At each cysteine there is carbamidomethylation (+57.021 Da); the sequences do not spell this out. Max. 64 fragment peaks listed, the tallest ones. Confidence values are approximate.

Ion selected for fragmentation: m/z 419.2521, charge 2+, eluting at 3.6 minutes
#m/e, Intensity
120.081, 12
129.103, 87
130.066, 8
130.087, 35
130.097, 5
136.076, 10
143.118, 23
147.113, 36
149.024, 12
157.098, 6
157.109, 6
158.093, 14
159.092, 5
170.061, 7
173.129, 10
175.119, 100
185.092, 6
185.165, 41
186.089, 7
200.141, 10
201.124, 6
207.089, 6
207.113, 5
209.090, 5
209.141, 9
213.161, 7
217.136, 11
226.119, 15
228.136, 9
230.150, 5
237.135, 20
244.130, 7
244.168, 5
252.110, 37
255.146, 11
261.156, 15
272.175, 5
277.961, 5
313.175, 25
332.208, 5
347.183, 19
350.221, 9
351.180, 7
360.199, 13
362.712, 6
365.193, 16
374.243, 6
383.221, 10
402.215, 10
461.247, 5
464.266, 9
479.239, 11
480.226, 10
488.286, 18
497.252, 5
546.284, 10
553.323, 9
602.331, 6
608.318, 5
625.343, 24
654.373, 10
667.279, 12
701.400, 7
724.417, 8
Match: IVHNLNK
How sure: 99%
PTMs: none
Formula: C37H64N12O10
Monoisotopic mass: 836.4868 Da
Precursor mass error: +3.4 ppm
Backbone bonds with an ion: 6 of 6
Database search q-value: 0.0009
Stretches of unproven order: none
Labelled peaks:
* 129.103 = y1-H2O
* 130.087 = y1-NH3
* 147.113 = y1
* 185.165 = a2
* 213.161 = b2
* 244.130 = y2-NH3
* 261.156 = y2
* 313.175 = y5²⁺
* 332.208 = b3-H2O
* 350.221 = b3
* 351.180 = internal VHN
* 362.712 = y6²⁺
* 365.193 = internal HNL
* 374.243 = y3
* 464.266 = b4
* 479.239 = internal HNLN
* 488.286 = y4
* 608.318 = y5-NH3
* 625.343 = y5
* 724.417 = y6

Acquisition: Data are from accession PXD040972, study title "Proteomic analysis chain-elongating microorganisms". Experimental condition: organism: Clostridium kluyveri-dominated enrichment culture; material: cell pellet; medium: mineral medium. The digestion used trypsin. MS/MS on Q Exactive, fragmentation by HCD.